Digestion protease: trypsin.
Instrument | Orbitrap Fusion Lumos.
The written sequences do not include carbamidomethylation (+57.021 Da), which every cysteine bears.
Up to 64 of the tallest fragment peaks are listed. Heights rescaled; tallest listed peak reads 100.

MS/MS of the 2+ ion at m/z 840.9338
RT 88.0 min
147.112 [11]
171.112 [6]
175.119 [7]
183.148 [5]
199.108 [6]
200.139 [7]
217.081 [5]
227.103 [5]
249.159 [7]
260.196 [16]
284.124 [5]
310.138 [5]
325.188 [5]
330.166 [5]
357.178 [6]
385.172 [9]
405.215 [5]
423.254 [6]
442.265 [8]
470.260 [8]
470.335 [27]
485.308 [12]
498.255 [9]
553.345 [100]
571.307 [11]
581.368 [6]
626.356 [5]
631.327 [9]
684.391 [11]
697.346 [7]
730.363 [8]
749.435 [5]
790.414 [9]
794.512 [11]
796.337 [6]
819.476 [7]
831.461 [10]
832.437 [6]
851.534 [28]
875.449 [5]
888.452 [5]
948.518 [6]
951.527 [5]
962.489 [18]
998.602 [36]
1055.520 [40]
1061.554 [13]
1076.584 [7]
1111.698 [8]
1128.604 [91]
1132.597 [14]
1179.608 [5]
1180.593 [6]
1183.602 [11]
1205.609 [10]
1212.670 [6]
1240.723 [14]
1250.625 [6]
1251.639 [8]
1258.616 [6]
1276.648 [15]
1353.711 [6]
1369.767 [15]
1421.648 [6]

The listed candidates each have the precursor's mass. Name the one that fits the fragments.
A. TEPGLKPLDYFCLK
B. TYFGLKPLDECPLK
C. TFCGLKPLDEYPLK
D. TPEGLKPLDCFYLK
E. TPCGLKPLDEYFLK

Select D (TPEGLKPLDCFYLK).

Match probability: 99%
Ions assigned:
y1+ 147.112
y2+ 260.196
y3+ 423.254
y5+ 730.363
y8+ 1055.520
y9+ 1183.602
y11+ 1353.711
y13++ 790.414
b2+ 199.108
b4+ 385.172
b5+ 498.255
b6+ 626.356
b9+ 951.527
b11+ 1258.616
b3-H2O+ 310.138
b8-NH3+ 819.476
a2+ 171.112
a4+ 357.178
a5+ 470.260
precursor-NH3++ 832.437
int(PEG) 284.124
int(PLDCFY) 796.337
Probably co-isolated: IAKEEIFGPVQPILK/2 at m/z 841.50, with b4+ 442.265, y4+ 470.335, b5+ 571.307, b6+ 684.391, y7+ 794.512, b7+ 831.461, y8+ 851.534, y9+ 998.602, y11+ 1240.723, y12+ 1369.767